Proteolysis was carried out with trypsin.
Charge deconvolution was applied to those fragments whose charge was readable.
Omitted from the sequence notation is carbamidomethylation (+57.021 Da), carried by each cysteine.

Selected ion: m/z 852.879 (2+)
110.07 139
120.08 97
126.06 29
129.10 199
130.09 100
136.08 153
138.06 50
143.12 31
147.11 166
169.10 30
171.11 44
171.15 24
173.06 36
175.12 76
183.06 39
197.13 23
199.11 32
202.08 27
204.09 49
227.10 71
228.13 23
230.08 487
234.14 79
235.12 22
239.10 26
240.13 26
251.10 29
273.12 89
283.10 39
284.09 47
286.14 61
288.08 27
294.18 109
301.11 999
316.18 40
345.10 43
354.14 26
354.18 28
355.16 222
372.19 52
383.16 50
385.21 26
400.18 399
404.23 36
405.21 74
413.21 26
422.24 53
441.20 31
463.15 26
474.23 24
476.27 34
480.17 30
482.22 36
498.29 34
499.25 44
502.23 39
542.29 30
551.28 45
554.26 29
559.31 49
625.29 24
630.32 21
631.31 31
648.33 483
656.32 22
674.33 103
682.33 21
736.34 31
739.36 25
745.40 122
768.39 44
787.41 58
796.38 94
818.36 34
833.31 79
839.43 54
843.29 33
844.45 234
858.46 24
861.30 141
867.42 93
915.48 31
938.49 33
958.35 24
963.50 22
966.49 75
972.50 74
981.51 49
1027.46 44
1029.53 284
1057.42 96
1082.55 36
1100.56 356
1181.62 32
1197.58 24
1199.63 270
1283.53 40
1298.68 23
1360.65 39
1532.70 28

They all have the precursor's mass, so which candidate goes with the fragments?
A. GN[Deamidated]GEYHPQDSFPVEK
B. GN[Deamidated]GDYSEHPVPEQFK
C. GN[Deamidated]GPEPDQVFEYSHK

B. b and y ions matched to peaks: 4 for A, 16 for B and 5 for C.

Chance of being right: 98%
Assigned peaks:
y1: 147.11
y2: 294.18
y3: 422.24
y4: 551.28
y5: 648.33
y7: 844.45
y8: 981.51
y10: 1197.58
y11: 1360.65
y13: 1532.70
b2: 173.06
b3: 230.08
b4: 345.10
b8: 861.30
b9: 958.35
b10: 1057.42
y1-18: 129.10
y1-17: 130.09
y3-18: 404.23
y3-17: 405.21
y5-18: 630.32
y5-17: 631.31
y8-18: 963.50
b8-18: 843.29
a3: 202.08
a8: 833.31
int N[Deamidated]GD: 288.08
int SEH: 354.14
int PEQ: 355.16
int PEQF: 502.23
Imm-H: 110.07
Imm-F: 120.08
Imm-Y: 136.08